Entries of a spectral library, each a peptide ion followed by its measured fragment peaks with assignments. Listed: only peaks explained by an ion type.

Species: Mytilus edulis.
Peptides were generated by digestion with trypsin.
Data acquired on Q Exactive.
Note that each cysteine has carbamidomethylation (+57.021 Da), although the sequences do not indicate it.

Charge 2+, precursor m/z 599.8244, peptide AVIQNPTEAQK
(86.096, 100) <immonium L/I>
(129.102, 68) <y1-H2O>
(147.112, 48) <y1>
(673.349, 46) <y6>
(341.217, 33) <int VIQ>
(84.081, 31) <immonium K-NH3>
(787.391, 31) <y7>
(143.117, 28) <a2>
(171.112, 25) <b2>
(130.086, 18) <y1-NH3>
(258.143, 16) <y2-NH3>
(84.044, 14) <immonium E-H2O>
(898.424, 13) <y8-NH3>
(346.207, 11) <y3>
(915.452, 10) <y8>
(101.071, 9) <immonium Q>
(1028.529, 8) <y9>
Certainty: secure, 99%

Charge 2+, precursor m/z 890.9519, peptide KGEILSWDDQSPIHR
(1240.568, 100) <y10>
(1354.656, 61) <y11 13C>
(1353.652, 59) <y11>
(737.404, 53) <y6>
(1153.536, 50) <y9>
(967.457, 37) <y8>
(852.429, 37) <y7>
(428.250, 32) <b4>
(513.339, 28) <a5>
(175.119, 27) <y1>
(522.314, 23) <y4>
(541.333, 22) <b5>
(315.166, 21) <b3>
(300.154, 20) <int GEI>
(1653.805, 16) <y14 13C>
(609.344, 15) <y5>
(882.447, 14) <p-H2O 2+ 13C>
(312.178, 14) <y2>
(297.155, 13) <b3-H2O>
(1467.749, 11) <y12 13C>
(1652.800, 11) <y14>
(1223.543, 11) <y10-NH3>
(1466.743, 11) <y12>
(1044.501, 9) <b9>
(881.948, 9) <p-H2O 2+>
(186.123, 9) <b2>
(720.381, 8) <y6-NH3>
(929.469, 8) <b8>
(410.240, 8) <b4-H2O>
Certainty: secure, 99%